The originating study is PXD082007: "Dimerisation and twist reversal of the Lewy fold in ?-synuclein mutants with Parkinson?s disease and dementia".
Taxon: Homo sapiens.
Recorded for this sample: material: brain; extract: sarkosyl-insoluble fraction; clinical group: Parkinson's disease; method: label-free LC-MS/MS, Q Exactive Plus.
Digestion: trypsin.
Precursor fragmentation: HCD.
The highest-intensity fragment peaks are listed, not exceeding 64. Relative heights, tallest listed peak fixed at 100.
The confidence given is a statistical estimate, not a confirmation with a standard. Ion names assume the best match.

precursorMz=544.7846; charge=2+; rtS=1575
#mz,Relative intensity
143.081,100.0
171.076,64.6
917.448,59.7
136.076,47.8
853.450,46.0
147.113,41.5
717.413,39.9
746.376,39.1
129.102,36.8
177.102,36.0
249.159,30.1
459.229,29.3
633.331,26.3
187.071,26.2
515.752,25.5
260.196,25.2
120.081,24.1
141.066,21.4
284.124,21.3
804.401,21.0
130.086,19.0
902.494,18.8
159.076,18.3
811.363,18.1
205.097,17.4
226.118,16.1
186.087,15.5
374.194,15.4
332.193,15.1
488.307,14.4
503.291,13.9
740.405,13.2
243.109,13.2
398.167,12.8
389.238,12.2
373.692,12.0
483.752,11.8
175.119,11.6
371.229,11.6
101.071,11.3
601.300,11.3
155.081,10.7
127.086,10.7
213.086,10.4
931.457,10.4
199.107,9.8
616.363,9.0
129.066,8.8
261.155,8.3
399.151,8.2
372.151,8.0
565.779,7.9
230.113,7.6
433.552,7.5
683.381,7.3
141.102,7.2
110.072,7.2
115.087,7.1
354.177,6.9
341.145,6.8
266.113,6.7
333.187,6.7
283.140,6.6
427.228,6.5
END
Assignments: {"101.071": "imm(Q)", "129.102": "y1-H2O", "130.086": "y1-NH3", "147.113": "y1", "159.076": "a2", "187.071": "b2", "260.196": "y2", "371.229": "y3-H2O", "372.151": "b4", "389.238": "y3", "488.307": "y4", "616.363": "y5", "717.413": "y6", "811.363": "b8-H2O", "902.494": "y8"}
Candidates: {"ADGQTQVEIK": "99%"}
Modified residues: none; Formula: C45H77N13O18; Intensity explained: 25%; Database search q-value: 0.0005; Termini: one end was not made by the enzyme